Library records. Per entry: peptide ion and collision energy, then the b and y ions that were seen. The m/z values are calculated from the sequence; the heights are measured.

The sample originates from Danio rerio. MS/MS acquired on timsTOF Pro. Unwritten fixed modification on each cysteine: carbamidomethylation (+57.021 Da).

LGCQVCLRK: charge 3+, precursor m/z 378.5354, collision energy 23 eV
303.214	23	y2
331.143	21	b3
338.202	22	y5++
402.231	36	y6++
416.298	31	y3
459.202	14	b4
482.247	37	y7++
510.758	38	y8++
576.329	100	y4
675.397	61	y5
803.456	46	y6
831.385	13	b7

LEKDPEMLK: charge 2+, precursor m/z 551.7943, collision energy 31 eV
243.134	26	b2
260.197	38	y2
371.229	47	b3
391.237	52	y3
486.256	56	b4
520.280	44	y4
583.309	35	b5
617.333	100	y5
712.351	29	b6
732.360	64	y6
843.392	32	b7
860.455	60	y7
989.497	57	y8

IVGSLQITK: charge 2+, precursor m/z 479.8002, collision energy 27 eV
213.160	10	b2
248.160	8	y2
270.181	6	b3
357.213	9	b4
361.245	12	y3
470.297	11	b5
489.303	19	y4
598.356	7	b6
602.387	4	y5
689.419	23	y6
746.441	100	y7
845.509	29	y8

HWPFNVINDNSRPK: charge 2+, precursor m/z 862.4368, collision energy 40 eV
324.146	100	b2
400.267	24	y3
487.299	25	y4
568.267	43	b4
601.342	23	y5
682.310	12	b5
716.369	34	y6
781.378	25	b6
830.411	10	y7
894.462	10	b7
943.496	10	y8
1008.505	31	b8
1042.564	13	y9
1156.607	26	y10
1303.675	24	y11
1400.728	49	y12

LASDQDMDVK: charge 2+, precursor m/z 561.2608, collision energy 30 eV
246.181	100	y2
387.187	39	b4
492.249	27	y4
607.276	12	y5
630.273	35	b6
735.334	71	y6
761.313	15	b7
850.361	13	y7
876.340	12	b8
937.393	55	y8
1008.430	13	y9

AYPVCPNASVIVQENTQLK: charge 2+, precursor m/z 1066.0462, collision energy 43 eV
235.108	69	b2
260.197	63	y2
332.160	77	b3
388.255	12	y3
431.229	44	b4
489.303	67	y4
591.260	73	b5
603.346	52	y5
732.389	59	y6
802.355	12	b7
860.447	13	y7
873.392	33	b8
959.516	100	y8
960.424	48	b9
1059.493	61	b10
1072.600	39	y9
1171.668	41	y10
1172.577	64	b11
1258.700	27	y11

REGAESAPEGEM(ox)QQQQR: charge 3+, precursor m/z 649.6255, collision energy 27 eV
303.178	17	y2
351.164	53	b7++
414.210	38	b4
417.698	43	y6++
431.236	59	y3
464.212	34	b9++
482.219	62	y7++
492.723	42	b10++
510.730	50	y8++
543.252	21	b5
557.244	8	b11++
559.295	30	y4
623.778	100	y10++
630.284	45	b6
630.762	58	b12++
659.296	41	y11++
687.353	40	y5
694.791	53	b13++
701.321	56	b7
758.820	50	b14++
822.850	18	b15++
834.389	11	y6
927.417	8	b9
963.431	10	y7
984.438	8	b10
1020.453	50	y8
1113.481	56	b11
1149.495	52	y9
1246.548	16	y10